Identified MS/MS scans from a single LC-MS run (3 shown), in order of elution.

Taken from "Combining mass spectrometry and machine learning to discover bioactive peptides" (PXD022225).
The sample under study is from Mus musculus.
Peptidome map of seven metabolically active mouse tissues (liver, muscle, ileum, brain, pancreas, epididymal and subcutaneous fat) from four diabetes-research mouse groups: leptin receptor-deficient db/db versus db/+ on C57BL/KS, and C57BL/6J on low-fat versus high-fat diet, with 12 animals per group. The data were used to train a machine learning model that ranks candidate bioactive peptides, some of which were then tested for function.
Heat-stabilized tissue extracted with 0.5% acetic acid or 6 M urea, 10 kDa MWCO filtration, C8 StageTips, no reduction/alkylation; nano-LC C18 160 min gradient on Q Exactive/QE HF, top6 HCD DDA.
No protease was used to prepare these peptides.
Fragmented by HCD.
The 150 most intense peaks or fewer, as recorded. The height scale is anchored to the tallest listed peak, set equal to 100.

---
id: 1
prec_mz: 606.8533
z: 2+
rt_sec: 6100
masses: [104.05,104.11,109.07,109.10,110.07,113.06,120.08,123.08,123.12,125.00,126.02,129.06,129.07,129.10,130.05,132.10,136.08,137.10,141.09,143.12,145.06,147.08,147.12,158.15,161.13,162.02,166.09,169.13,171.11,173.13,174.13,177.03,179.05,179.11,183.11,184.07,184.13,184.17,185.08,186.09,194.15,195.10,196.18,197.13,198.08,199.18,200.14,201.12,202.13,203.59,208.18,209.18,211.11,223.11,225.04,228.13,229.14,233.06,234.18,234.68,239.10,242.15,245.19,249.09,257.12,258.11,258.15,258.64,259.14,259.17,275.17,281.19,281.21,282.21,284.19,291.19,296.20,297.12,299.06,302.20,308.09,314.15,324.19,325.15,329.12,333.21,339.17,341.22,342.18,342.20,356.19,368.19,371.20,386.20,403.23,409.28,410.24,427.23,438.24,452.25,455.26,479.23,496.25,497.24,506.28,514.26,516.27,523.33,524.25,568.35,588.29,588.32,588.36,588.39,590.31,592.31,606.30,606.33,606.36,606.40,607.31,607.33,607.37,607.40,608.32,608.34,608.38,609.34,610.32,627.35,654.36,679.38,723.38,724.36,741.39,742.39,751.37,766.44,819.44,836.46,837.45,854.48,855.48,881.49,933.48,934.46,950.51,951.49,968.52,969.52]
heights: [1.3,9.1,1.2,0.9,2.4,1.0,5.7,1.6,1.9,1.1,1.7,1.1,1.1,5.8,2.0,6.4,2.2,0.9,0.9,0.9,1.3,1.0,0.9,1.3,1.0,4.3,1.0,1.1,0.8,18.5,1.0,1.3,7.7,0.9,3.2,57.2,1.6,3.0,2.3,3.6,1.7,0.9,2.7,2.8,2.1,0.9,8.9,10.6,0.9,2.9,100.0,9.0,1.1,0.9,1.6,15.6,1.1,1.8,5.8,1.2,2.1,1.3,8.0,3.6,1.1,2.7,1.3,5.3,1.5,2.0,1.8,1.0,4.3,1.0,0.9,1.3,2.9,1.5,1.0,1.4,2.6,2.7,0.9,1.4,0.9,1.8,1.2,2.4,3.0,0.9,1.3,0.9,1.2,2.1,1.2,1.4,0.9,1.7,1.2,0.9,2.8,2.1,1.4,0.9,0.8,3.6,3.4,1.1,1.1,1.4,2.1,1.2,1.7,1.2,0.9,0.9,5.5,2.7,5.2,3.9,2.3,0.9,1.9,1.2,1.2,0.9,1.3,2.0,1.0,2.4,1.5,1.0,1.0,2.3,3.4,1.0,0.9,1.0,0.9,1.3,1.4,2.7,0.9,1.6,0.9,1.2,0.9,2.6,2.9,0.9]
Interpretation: SLGQQLNLNLL 99%
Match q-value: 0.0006
Protein match: Apolipoprotein A-I (Apoa1, Q00623)
Protein's organism: Mus musculus
Peaks accounted for: 132.10 -> y1 +L; 245.19 -> y2 +L; 201.12 -> b2 +SL; 258.15 -> b3 +G; 386.20 -> b4 +Q; 514.26 -> b5 +Q; 627.35 -> b6 +L; 741.39 -> b7 +N; 854.48 -> b8 +L; 968.52 -> b9 +N; 341.22 -> y3-H2O; 342.20 -> y3-NH3; 183.11 -> b2-H2O; 368.19 -> b4-H2O; 496.25 -> b5-H2O; 497.24 -> b5-NH3; 609.34 -> b6-H2O; 610.32 -> b6-NH3; 723.38 -> b7-H2O; 724.36 -> b7-NH3; 836.46 -> b8-H2O; 837.45 -> b8-NH3; 950.51 -> b9-H2O; 951.49 -> b9-NH3; 173.13 -> a2; 174.13 -> a2 iso1; 202.13 -> b2 iso1; 742.39 -> b7 iso1; 855.48 -> b8 iso1; 969.52 -> b9 iso1

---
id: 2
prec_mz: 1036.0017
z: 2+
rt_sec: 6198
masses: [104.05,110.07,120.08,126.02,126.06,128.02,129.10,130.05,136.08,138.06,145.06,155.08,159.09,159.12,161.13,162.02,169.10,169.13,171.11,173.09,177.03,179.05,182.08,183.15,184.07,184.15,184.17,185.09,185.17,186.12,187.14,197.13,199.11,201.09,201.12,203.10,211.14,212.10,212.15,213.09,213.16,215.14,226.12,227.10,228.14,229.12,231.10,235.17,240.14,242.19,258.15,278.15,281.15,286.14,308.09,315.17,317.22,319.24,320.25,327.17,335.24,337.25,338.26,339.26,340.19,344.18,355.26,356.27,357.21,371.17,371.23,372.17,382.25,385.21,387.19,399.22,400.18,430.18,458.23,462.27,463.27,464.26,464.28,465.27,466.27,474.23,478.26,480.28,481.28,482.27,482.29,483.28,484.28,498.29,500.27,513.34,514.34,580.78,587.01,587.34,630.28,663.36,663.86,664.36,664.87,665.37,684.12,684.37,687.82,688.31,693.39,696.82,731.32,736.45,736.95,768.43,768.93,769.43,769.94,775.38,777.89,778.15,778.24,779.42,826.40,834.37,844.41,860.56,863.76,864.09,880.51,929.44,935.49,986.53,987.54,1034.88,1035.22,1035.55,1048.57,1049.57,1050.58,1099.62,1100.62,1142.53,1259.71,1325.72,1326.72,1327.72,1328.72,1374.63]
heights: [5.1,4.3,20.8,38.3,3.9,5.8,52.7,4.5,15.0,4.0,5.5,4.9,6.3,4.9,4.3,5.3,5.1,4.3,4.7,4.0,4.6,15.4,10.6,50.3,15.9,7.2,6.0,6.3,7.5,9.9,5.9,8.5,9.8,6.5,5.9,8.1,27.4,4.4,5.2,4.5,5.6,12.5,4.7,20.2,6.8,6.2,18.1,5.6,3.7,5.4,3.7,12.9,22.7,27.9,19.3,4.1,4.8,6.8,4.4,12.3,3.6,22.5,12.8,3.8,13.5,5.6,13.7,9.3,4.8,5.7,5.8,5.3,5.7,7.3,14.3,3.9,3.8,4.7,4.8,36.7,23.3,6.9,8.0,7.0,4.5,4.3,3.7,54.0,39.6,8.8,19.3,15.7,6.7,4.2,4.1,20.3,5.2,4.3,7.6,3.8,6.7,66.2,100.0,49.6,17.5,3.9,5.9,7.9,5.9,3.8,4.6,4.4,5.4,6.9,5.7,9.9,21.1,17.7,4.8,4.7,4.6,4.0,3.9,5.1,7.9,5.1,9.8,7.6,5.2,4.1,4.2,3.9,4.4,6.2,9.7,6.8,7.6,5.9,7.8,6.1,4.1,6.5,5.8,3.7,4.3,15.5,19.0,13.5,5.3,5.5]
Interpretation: TELNGDTITNTMTLGDIVY 90%
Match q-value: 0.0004
Protein match: Fatty acid-binding protein, liver (Fabp1, P12710)
Protein's organism: Mus musculus
Peaks accounted for: 182.08 -> y1 +Y; 281.15 -> y2 +V; 231.10 -> b2 +TE; 344.18 -> b3 +L; 458.23 -> b4 +N; 630.28 -> b6 +GD; 731.32 -> b7 +T; 844.41 -> b8 +I; 213.09 -> b2-H2O; 826.40 -> b8-H2O; 1142.53 -> b11-H2O; 1374.63 -> b13-H2O; 203.10 -> a2; 104.05 -> imm. M; 136.08 -> imm. Y

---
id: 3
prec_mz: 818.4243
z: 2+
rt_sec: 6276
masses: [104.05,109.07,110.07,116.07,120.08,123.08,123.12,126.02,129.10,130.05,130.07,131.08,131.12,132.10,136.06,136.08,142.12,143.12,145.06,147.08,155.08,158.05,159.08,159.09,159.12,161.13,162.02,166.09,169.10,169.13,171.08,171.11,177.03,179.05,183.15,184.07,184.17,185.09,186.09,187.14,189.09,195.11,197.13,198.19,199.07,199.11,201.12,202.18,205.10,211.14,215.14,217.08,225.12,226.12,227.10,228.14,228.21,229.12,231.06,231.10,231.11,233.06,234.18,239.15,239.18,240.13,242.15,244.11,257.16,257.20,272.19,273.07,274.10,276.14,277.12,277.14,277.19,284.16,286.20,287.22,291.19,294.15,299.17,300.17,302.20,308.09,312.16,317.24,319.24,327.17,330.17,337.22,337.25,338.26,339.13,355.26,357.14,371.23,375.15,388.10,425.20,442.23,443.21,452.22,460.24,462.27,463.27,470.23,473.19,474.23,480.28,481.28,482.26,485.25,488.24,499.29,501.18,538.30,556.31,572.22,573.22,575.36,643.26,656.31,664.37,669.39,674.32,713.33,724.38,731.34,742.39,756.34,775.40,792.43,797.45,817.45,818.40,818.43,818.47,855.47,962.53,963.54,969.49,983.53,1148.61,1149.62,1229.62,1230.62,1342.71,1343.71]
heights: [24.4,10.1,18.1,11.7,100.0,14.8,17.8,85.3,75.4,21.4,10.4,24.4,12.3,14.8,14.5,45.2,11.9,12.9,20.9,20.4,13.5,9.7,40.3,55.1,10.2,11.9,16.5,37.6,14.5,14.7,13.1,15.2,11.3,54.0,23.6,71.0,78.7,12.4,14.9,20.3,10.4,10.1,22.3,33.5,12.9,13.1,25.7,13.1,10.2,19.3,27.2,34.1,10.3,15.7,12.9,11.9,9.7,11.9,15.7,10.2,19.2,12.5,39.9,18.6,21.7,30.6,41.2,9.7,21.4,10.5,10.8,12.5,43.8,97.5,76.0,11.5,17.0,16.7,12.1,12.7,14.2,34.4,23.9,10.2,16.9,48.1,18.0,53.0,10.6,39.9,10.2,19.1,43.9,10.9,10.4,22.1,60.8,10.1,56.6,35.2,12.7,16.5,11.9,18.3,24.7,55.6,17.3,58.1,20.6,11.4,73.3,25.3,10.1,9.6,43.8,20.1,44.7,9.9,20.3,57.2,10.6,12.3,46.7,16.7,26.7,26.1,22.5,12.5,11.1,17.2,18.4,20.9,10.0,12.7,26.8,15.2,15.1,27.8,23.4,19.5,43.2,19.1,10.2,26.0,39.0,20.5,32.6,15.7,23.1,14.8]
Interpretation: SADTLWGIQKELQF 99%
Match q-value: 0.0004
Protein match: L-lactate dehydrogenase A chain (Ldha, P06151)
Protein's organism: Mus musculus
Peaks accounted for: 166.09 -> y1 +F; 294.15 -> y2 +Q; 664.37 -> y5 +KEL; 792.43 -> y6 +Q; 962.53 -> y8 +GI; 1148.61 -> y9 +W; 159.08 -> b2 +SA; 274.10 -> b3 +D; 375.15 -> b4 +T; 488.24 -> b5 +L; 674.32 -> b6 +W; 731.34 -> b7 +G; 1229.62 -> b11; 1342.71 -> b12 +L; 276.14 -> y2-H2O; 277.12 -> y2-NH3; 775.40 -> y6-NH3; 357.14 -> b4-H2O; 470.23 -> b5-H2O; 656.31 -> b6-H2O; 713.33 -> b7-H2O; 131.08 -> a2; 460.24 -> a5; 299.17 -> internal-GIQ; 312.16 -> internal-DTL-H2O; 330.17 -> internal-DTL; 371.23 -> internal-KEL; 485.25 -> internal-WGIQ; 499.29 -> internal-IQKE; 120.08 -> imm. F; 159.09 -> imm. W; 277.14 -> y2-H2O iso1; 963.54 -> y8 iso1; 1149.62 -> y9 iso1; 1230.62 -> b11 iso1; 1343.71 -> b12 iso1